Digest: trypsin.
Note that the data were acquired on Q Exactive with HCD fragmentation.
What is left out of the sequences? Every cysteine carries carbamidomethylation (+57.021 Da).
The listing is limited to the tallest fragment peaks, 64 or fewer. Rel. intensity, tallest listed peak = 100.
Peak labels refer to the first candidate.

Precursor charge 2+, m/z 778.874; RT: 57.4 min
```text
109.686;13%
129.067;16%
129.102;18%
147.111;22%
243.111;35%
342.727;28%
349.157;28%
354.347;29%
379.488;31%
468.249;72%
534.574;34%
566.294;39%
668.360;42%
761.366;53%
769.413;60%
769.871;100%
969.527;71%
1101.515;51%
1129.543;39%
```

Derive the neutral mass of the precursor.
1555.733 Da, where the mass equals 2 times (m/z − 1.00728).

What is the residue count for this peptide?
The peptide is 14 residues long.

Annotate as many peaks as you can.
- 147.111: y1
- 468.249: y4
- 668.360: y6
- 769.413: y7
- 969.527: y9
- 1129.543: y10
- 243.111: b2
- 129.102: y1-H2O
- 769.871: prec-H2O²⁺

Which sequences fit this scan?
QNGQCSLTTVTGYK (99%)

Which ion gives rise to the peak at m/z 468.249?
The peak at m/z 468.249 comes from y4, that is, the last 4 residues (TGYK), charge 1+.

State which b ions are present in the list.
b2.

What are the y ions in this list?
y1, y4, y6, y7, y9 and y10.

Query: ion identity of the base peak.
m/z 769.871 is prec-H2O²⁺: the whole peptide after loss of water.